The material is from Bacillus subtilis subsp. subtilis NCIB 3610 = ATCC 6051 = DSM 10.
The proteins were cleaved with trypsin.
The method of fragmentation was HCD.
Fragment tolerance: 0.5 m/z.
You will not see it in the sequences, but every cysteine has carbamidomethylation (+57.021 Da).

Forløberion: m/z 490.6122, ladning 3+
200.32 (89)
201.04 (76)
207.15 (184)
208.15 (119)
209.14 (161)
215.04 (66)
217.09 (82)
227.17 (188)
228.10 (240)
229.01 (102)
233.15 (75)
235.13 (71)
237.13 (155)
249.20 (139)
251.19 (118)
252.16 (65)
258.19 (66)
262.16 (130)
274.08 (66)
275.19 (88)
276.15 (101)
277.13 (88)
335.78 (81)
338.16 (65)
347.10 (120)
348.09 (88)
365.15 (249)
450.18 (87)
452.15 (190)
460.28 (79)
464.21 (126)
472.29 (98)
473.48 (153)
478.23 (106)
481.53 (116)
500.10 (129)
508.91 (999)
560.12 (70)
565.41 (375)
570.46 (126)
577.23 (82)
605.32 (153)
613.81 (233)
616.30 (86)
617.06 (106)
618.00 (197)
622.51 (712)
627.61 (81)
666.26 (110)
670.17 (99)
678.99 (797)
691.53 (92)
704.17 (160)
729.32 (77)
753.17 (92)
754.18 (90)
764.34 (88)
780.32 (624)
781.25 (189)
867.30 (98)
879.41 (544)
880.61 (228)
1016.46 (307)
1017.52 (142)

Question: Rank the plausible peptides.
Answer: LLNIHVNTLNYR [0.99]

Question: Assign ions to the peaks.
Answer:
b2-H2O	209.14
b2	227.17
y2	338.16
y3	452.15
y8²⁺	508.91
y9²⁺	565.41
y10²⁺	622.51
y5	666.26
y11²⁺	678.99
y6	780.32
y6+i	781.25
y7	879.41
y8	1016.46
y8+i	1017.52